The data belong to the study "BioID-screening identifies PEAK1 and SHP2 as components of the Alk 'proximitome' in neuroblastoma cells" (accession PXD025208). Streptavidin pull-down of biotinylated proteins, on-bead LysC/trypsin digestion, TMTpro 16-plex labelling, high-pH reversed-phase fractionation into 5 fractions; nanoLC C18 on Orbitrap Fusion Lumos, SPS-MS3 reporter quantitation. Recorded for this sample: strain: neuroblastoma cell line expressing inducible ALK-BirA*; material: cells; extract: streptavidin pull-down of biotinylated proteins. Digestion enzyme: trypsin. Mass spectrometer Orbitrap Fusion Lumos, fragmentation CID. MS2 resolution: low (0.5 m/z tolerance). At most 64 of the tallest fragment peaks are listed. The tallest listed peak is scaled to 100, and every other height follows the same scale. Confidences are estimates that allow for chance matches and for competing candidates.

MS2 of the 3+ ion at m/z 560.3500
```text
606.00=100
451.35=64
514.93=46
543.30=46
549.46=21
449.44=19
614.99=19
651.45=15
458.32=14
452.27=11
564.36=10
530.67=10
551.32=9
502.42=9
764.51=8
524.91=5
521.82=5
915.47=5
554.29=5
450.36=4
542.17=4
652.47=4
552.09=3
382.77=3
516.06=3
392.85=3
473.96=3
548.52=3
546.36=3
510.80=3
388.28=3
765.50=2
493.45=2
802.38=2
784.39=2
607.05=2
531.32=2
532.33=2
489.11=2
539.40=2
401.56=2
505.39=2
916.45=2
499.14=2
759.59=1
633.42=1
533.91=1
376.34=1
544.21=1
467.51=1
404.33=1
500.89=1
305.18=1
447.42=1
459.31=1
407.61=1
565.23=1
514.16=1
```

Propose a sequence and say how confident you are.
  [TMTpro]-AGPNASIISLK[TMTpro] (confidence 0.99)

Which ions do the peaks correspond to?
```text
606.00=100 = b10-H2O^2
451.35=64 = y1
514.93=46 = b8^2
543.30=46 = none
549.46=21 = b9-H2O^2
449.44=19 = b7-H2O^2
614.99=19 = b10^2 or y9-H2O^2
651.45=15 = y3
458.32=14 = b7^2
452.27=11 = y1 isotope
564.36=10 = y2
530.67=10 = none
551.32=9 = none
502.42=9 = a3
764.51=8 = y4
524.91=5 = none
521.82=5 = none
915.47=5 = b7
554.29=5 = none
450.36=4 = none
542.17=4 = none
652.47=4 = none
552.09=3 = none
382.77=3 = y4^2
516.06=3 = none
392.85=3 = b6-H2O^2
473.96=3 = none
548.52=3 = none
546.36=3 = y2-H2O
510.80=3 = none
388.28=3 = none
765.50=2 = y4 isotope
493.45=2 = none
802.38=2 = b6
784.39=2 = b6-H2O
607.05=2 = none
531.32=2 = none
532.33=2 = none
489.11=2 = none
539.40=2 = none
401.56=2 = none
505.39=2 = none
916.45=2 = b7 isotope
499.14=2 = none
759.59=1 = none
633.42=1 = none
533.91=1 = none
376.34=1 = none
544.21=1 = none
467.51=1 = none
404.33=1 = none
500.89=1 = none
305.18=1 = none
447.42=1 = none
459.31=1 = none
407.61=1 = none
565.23=1 = y2 isotope
514.16=1 = none
```

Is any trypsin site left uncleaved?
Missed cleavages: none.

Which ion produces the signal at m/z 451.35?
Peak m/z 451.35 -> y1: the last residue (K), charge 1+.